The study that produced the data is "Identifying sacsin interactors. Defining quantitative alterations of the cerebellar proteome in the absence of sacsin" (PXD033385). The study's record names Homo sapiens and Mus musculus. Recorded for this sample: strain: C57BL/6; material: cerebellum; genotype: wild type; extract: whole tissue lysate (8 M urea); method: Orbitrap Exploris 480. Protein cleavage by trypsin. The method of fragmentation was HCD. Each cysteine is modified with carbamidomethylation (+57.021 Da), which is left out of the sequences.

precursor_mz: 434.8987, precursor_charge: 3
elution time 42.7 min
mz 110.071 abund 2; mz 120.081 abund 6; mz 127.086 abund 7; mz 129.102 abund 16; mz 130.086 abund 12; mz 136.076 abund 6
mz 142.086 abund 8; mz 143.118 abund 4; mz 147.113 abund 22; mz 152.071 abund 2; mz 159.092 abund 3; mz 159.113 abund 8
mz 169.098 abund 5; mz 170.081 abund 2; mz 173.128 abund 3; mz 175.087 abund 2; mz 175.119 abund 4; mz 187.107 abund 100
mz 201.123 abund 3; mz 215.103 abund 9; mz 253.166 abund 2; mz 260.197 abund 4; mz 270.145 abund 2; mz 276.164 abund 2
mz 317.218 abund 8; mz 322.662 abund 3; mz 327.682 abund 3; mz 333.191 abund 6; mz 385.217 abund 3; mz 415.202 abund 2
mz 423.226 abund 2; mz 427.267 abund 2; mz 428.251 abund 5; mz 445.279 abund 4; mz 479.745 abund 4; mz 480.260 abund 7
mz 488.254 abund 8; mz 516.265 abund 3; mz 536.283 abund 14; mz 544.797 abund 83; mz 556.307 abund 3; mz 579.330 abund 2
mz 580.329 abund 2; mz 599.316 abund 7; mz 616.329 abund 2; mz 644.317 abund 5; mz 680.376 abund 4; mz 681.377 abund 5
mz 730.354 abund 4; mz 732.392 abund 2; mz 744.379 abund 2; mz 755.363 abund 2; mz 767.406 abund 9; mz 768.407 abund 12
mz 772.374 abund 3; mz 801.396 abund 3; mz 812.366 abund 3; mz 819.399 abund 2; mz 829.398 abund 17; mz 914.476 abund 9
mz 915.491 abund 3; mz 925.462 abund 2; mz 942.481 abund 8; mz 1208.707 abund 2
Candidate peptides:
- DVLRDMQQGLK, probability 0.99
Modifications: none
Backbone bonds with an ion: 9 of 10
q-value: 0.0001
Observed mass: 1301.674 Da
Order taken from the database: D1-V2
Ion assignments:
129.102	y1-H2O
130.086	y1-NH3
147.113	y1
159.113	y3++
187.107	a2
215.103	b2
260.197	y2
317.218	y3
385.217	internal-LRD
427.267	y4-H2O
428.251	y4-NH3
445.279	y4
479.745	y8-NH3++
488.254	y8++
536.283	y9-NH3++
544.797	y9++
556.307	y5-NH3
599.316	b5
730.354	b6
801.396	y7-H2O
819.399	y7